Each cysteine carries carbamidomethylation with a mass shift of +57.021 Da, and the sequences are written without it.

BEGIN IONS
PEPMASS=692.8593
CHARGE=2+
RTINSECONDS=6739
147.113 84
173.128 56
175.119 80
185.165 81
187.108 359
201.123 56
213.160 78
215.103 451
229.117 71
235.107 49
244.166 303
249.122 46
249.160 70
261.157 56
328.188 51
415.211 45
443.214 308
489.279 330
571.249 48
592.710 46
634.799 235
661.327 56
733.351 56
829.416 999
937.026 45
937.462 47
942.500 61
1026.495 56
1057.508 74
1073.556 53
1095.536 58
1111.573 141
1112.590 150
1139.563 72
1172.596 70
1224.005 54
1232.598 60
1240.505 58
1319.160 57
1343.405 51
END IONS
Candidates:
1. DVLDLPAGN(+0.98)GVSAR 98%
Modified residues: deamidation on N9
Mass error: +3.3 ppm
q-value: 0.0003
Protein's organism: Bdellovibrio bacteriovorus
Measured neutral mass: 1383.704 Da
Order not fixed by the main ion series: D1-V2, P6-A7, G8-N9, G10-S12
Annotation: y1 = 175.12, y5 = 489.28, y7 = 661.33, y9 = 829.42, y9++ = 415.21, y10 = 942.50, b2 = 215.10, b3 = 328.19, b4 = 443.21, b12 = 1139.56, a2 = 187.11, int. VL-CO = 185.17, int. LD-CO = 201.12, int. VL = 213.16, int. LD = 229.12

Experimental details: Conditions of this sample: organism: Bdellovibrio bacteriovorus; material: cells; extract: whole cell extract; method: Q Exactive, HCD, 120 min gradient. The proteins were cleaved with trypsin. The fragments were produced by HCD.